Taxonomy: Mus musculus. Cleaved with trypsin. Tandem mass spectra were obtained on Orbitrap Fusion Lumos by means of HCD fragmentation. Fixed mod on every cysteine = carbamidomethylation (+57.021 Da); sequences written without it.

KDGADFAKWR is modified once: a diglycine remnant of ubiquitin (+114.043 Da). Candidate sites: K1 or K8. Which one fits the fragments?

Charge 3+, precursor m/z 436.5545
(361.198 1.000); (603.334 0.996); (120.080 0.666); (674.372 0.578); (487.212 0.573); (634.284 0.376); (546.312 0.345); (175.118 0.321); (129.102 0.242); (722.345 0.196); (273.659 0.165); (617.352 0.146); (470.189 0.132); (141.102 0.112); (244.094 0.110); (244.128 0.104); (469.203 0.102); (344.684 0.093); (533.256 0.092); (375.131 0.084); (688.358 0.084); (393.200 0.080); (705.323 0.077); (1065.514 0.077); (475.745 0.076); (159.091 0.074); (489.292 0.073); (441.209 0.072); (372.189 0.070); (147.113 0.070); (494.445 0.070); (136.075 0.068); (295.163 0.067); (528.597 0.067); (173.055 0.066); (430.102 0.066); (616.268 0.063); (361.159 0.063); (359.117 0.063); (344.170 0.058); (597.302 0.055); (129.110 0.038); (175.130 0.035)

Answer: K8 (KDGADFAK[+114.0429]WR). On the basis of b5 at 487.212, y3 at 603.334 and y4 at 674.372, the site that fits is K8, not K1.

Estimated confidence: 99%
Peak labels: 175.118 -> y1 | 361.198 -> y2 | 603.334 -> y3 | 674.372 -> y4 | 244.128 -> b2 | 372.189 -> b4 | 487.212 -> b5 | 634.284 -> b6 | 705.323 -> b7 | 344.170 -> y2-NH3 | 469.203 -> b5-H2O | 470.189 -> b5-NH3 | 616.268 -> b6-H2O | 173.055 -> DG internal | 244.094 -> DGA internal | 359.117 -> DGAD internal | 120.080 -> imm. F | 159.091 -> imm. W